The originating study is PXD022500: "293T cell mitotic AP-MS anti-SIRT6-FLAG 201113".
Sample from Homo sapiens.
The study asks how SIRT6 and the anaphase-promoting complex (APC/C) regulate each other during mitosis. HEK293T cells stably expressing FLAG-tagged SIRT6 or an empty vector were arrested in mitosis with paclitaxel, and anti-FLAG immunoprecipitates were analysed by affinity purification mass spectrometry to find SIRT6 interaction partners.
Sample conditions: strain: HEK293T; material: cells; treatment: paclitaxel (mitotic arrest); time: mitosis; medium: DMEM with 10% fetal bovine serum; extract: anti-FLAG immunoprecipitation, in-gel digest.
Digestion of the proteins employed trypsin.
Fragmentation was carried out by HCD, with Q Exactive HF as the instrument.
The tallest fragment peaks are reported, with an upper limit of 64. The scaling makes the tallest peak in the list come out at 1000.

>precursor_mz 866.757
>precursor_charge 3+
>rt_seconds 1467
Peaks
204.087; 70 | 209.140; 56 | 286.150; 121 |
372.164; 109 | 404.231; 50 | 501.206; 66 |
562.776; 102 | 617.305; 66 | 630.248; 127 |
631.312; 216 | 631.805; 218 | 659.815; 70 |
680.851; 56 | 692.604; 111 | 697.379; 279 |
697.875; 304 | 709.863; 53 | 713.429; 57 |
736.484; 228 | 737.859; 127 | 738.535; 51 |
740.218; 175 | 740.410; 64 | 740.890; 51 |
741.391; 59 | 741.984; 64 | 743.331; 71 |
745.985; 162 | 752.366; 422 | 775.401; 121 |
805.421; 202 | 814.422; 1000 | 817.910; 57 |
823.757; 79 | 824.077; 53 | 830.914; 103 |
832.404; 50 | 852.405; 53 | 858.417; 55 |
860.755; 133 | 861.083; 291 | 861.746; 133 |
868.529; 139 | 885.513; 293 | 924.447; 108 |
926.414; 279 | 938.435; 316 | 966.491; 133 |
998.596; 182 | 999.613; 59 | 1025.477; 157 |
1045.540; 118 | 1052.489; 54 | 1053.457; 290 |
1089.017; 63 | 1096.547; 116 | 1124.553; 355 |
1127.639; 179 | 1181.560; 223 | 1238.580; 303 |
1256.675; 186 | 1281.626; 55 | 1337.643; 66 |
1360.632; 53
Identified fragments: 286.15 b2 | 562.78 b10^2 | 631.31 b11^2 | 680.85 b12^2 | 737.86 y13^2 | 752.37 y7 | 858.42 b15-NH3^2 | 860.76 precursor-H2O^3 | 861.08 precursor-NH3^3 | 926.41 b8 | 1025.48 b9 | 1052.49 y10 | 1124.55 b10 | 1238.58 y11 | 1337.64 y12
Likeliest peptide: ERHPGSFDVVHVK(+58.01)DANGNSFATR
Assignment confidence: 40%
Measured neutral mass: 2597.249 Da